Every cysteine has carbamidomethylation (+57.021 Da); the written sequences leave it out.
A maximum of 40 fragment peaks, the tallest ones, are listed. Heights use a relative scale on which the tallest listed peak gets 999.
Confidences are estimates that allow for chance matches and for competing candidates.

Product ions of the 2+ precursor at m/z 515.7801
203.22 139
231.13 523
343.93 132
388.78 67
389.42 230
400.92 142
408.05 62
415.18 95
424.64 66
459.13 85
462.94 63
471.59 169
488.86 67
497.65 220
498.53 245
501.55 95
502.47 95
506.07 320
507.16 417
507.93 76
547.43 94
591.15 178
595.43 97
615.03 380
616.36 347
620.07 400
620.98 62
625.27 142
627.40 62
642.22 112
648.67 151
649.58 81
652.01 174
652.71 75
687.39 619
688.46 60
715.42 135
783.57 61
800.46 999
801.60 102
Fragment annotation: 203.22 = a(2), 231.13 = b(2), 389.42 = y(3), 400.92 = y(7)^2, 415.18 = b(4), 507.16 = p-H2O^2, 616.36 = y(5), 625.27 = b(6)-NH3, 642.22 = b(6), 687.39 = y(6), 688.46 = y(6) M+1, 783.57 = y(7)-NH3, 800.46 = y(7), 801.60 = y(7) M+1
Rank 1: TEIANLNQK (almost certain)
PTMs: none
Elemental formula: C43H75N13O16
Intensity explained: 52%
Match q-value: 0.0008
Protein: Uncharacterized protein (OsJ_08332, B9F2X6)
Residues: 1321-1329
Species: Oryza sativa

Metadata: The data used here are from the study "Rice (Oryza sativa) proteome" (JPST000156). The origin of the sample is Oryza sativa. Tryptic digests of cultured rice cell proteins, optionally fractionated by SCX or IEF; nanoLC-MS/MS on an LTQ Orbitrap hybrid ion trap-orbitrap. Recorded for this sample: material: undifferentiated cultured cells; extract: tryptic digest. The digesting enzyme was trypsin. Acquisition was done on LTQ Orbitrap. MS2 resolution: low (0.5 m/z tolerance).